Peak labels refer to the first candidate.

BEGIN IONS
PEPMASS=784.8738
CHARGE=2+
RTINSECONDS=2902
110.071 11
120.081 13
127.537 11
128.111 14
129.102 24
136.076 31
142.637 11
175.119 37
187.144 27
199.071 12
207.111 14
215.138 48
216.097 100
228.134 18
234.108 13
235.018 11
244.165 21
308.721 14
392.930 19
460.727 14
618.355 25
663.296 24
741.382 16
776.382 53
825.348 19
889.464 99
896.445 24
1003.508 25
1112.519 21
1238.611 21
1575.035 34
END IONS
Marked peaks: 234.108 y2; 663.296 b5; 776.382 b6; 889.464 b7; 1003.508 b8; 216.097 y2-H2O; 120.081 F immonium
Peptide candidates:
1. KFEEELLNSASSQS, 0.90
PTMs: none; Molecular formula: C66H105N17O27; Precursor mass error: -2.3 ppm; Backbone bonds with an ion: 5 of 13; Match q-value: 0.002; Source protein: Cytochrome c oxidase assembly factor 6 homolog (A0A3Q0KLZ7); Taxon: Schistosoma mansoni; Residues the ladder does not order: K1-E5, S9-S12, Q13-S14

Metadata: The biological source of the sample is Schistosoma mansoni. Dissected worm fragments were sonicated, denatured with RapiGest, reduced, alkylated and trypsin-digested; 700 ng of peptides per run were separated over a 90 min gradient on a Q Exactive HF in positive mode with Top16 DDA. Sample details: material: esophageal fragment of adult worm; time: adult, 45 days after mouse infection. Digestion was done with trypsin. Instrument for these spectra: Q Exactive HF.